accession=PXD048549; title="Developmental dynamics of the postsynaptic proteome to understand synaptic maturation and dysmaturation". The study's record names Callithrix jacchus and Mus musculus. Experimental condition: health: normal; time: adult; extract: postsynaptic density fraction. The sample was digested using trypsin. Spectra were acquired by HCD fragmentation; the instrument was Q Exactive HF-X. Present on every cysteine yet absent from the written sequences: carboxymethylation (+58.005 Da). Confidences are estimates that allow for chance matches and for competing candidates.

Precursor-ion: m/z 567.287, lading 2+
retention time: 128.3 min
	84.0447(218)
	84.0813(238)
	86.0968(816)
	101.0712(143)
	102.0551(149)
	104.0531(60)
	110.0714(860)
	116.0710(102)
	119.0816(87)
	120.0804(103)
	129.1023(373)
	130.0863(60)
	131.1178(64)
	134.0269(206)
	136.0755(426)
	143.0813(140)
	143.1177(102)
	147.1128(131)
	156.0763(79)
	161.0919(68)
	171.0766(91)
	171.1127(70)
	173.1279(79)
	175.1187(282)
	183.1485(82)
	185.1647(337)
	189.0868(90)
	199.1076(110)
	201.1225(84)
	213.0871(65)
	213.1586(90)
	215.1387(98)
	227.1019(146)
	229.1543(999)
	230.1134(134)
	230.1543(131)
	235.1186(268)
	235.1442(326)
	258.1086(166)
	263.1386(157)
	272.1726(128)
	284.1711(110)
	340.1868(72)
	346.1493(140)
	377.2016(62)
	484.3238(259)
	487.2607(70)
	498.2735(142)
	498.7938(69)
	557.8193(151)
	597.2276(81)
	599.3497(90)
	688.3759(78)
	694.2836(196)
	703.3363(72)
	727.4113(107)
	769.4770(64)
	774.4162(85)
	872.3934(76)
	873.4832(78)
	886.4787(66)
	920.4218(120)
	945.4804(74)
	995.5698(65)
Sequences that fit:
- STSMQDPVLR: 0.99
Modified residues: none
Theoretical neutral mass: 1132.5547 Da
Bonds covered: 5 of 9
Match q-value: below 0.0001
Protein: SH3 and multiple ankyrin repeat domains protein 3 (SHANK3, A0A5F4W1V6)
Peaks accounted for:
175.12,y1 +R
484.32,y4 +PVL
599.35,y5 +D
727.41,y6 +Q
945.48,y8 +SM
189.09,b2 +ST
171.08,b2-H2O
258.11,b3-H2O
161.09,a2
84.04,imm. Q-NH3
86.10,imm. L/I
101.07,imm. Q
104.05,imm. M